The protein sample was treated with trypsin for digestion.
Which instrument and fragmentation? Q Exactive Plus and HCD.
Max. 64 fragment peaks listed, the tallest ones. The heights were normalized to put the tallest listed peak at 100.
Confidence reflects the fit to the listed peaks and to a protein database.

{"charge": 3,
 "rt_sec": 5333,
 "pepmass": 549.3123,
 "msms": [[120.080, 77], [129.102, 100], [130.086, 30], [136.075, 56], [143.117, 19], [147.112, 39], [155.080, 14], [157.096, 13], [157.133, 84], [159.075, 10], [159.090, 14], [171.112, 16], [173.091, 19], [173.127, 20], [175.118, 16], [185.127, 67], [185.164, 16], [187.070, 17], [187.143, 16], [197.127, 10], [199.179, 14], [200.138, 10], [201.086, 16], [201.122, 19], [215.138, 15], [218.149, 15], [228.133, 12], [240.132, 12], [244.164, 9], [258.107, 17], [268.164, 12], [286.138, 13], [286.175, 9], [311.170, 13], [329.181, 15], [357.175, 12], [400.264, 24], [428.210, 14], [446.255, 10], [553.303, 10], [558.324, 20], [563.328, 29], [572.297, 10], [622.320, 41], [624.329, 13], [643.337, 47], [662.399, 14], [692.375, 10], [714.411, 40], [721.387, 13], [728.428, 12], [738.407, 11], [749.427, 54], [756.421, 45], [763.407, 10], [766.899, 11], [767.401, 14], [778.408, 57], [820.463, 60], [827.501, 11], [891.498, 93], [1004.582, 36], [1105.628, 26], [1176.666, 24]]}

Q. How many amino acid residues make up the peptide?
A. 16 residues.

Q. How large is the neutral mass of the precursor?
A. With 1.00728 as the proton mass, (m/z − 1.00728) × 3 = 1644.915 Da.

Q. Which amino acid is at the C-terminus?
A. That is lysine (K).

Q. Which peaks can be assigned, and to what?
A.
147.112,y1 +K
400.264,y3 +PR
563.328,y4 +Y
662.399,y5 +V
749.427,y6 +S
820.463,y7 +A
891.498,y8 +A
446.255,y8++
1004.582,y9 +L
1105.628,y10 +T
1176.666,y11 +A
185.127,b2 +IA
129.102,y1-H2O
130.086,y1-NH3
624.329,b7-H2O
157.133,a2
286.175,a3
143.117,int(VA-CO)
155.080,int(AT-H2O)
157.096,int(GV)
159.075,int(AS)
171.112,int(VA)
173.091,int(AT)
187.070,int(EG)
187.143,int(TL-CO)
197.127,int(TL-H2O)
201.086,int(AE)
215.138,int(TL)
228.133,int(GVA)
258.107,int(AEG)
286.138,int(EGV)
329.181,int(GVAT)
357.175,int(AEGV)
136.075,imm(Y)

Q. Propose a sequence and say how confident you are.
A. IAEGVATLAASVYPRK
Match confidence: near certain
Other contenders: none

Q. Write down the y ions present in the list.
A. y1, y3, y4, y5, y6, y7, y8, y9, y10 and y11.

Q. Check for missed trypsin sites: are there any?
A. Missed cleavages: 1; C-terminal to R15.

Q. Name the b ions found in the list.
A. b2.

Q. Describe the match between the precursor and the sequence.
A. Calculation gives m/z 549.3139, hence an error of -2.9 ppm.